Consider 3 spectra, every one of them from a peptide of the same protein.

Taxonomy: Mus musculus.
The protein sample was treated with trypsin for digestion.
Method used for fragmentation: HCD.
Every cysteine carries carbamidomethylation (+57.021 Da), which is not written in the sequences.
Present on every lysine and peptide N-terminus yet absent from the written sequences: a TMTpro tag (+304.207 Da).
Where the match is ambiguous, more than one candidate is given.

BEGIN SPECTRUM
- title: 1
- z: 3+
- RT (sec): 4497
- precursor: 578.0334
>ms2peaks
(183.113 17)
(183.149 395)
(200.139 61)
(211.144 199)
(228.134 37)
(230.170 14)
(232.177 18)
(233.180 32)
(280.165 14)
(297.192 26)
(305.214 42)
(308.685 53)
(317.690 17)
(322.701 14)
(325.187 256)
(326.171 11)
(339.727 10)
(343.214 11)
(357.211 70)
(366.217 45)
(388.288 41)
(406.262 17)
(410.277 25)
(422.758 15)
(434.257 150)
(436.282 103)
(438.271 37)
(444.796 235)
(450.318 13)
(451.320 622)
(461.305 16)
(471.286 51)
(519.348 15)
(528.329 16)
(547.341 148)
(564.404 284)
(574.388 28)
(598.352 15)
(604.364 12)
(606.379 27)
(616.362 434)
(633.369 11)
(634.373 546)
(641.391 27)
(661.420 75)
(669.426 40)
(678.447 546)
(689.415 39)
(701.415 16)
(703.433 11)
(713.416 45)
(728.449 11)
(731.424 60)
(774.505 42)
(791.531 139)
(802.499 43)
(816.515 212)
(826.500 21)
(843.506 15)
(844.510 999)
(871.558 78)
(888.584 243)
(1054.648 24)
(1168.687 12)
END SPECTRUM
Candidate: ELSPLPLNLK, almost certain, 99%
Assignments: 183.149 internal PL-CO, 200.139 internal LN-CO, 211.144 internal PL, 228.134 internal LN, 305.214 tag ion, 325.187 internal PLN, 339.727 y(3)²⁺, 406.262 a(1), 434.257 b(1), 436.282 y(5)-NH3²⁺, 438.271 internal LPLN, 444.796 y(5)²⁺, 451.320 y(1), 519.348 a(2), 547.341 b(2), 564.404 y(2), 606.379 a(3), 616.362 b(3)-H2O, 634.373 b(3), 661.420 y(3)-NH3, 678.447 y(3), 703.433 a(4), 713.416 b(4)-H2O, 731.424 b(4), 774.505 y(4)-NH3, 791.531 y(4), 816.515 a(5), 826.500 b(5)-H2O, 844.510 b(5), 871.558 y(5)-NH3, 888.584 y(5), 1054.648 b(7), 1168.687 b(8)

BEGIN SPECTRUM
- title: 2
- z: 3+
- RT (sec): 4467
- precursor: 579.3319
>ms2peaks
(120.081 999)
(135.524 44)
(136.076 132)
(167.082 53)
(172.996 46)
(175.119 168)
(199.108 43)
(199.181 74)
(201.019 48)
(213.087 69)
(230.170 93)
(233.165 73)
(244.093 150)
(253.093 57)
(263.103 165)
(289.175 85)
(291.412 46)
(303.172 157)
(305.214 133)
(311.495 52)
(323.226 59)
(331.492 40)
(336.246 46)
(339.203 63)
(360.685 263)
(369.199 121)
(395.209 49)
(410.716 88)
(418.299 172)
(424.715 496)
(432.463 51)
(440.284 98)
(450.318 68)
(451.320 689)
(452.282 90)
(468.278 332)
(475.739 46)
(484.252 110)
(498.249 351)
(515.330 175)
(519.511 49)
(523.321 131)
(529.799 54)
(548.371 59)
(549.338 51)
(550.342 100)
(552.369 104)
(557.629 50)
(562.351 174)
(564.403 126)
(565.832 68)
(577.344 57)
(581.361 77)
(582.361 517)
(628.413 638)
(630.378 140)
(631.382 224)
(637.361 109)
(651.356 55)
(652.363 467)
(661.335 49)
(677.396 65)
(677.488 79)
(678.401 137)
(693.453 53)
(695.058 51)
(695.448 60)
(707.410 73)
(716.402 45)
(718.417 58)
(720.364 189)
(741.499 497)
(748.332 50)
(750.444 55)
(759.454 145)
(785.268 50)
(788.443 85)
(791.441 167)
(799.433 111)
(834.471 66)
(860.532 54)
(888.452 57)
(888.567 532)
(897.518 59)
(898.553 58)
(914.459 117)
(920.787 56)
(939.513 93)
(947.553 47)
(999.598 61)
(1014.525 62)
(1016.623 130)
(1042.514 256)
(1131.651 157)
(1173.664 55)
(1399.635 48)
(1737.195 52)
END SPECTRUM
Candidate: YHDQFIINLIR, almost certain, 99%
Assignments: 120.081 immonium F, 136.076 immonium Y, 175.119 y(1), 244.093 internal DQ, 253.093 internal HD, 303.172 b(2)²⁺, 305.214 tag ion, 360.685 b(3)²⁺, 424.715 b(4)²⁺, 440.284 a(1), 468.278 b(1), 498.249 b(5)²⁺, 515.330 y(4), 577.344 a(2), 628.413 y(5), 720.364 b(3), 741.499 y(6), 888.567 y(7), 999.598 y(8)-NH3, 1016.623 y(8), 1131.651 y(9)

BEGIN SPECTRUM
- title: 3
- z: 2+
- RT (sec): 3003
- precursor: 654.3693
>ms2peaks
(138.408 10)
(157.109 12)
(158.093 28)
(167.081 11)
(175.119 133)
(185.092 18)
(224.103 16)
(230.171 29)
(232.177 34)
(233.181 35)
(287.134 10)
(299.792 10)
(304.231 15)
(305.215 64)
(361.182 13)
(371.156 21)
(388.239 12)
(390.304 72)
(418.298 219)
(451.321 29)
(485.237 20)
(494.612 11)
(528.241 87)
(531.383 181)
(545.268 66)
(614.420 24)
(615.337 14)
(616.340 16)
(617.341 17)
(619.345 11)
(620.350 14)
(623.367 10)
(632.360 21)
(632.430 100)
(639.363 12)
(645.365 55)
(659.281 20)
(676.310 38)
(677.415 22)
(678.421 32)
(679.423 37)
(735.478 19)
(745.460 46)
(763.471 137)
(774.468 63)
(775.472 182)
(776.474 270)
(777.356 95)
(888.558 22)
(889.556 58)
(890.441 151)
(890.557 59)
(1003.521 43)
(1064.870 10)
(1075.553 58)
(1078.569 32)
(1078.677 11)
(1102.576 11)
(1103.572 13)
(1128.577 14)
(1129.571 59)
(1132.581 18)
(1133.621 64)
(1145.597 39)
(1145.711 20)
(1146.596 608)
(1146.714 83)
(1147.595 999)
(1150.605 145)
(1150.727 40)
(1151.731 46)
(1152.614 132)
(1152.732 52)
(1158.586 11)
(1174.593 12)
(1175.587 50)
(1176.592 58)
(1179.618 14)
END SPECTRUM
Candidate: LLTMPSGER, almost certain, 99%
Assignments: 157.109 y(1)-H2O, 158.093 y(1)-NH3, 175.119 y(1), 287.134 y(2)-NH3, 305.215 tag ion, 361.182 y(3), 371.156 internal PSGE, 390.304 a(1), 418.298 b(1), 528.241 y(5)-NH3, 531.383 b(2), 545.268 y(5), 614.420 b(3)-H2O, 632.430 b(3), 645.365 parent-H2O²⁺, 659.281 y(6)-NH3, 676.310 y(6), 735.478 a(4), 745.460 b(4)-H2O, 763.471 b(4), 777.356 y(7), 890.441 y(8), 1133.621 b(8)

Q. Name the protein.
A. Cytoplasmic dynein 2 heavy chain 1 (Dync2h1, Q45VK7).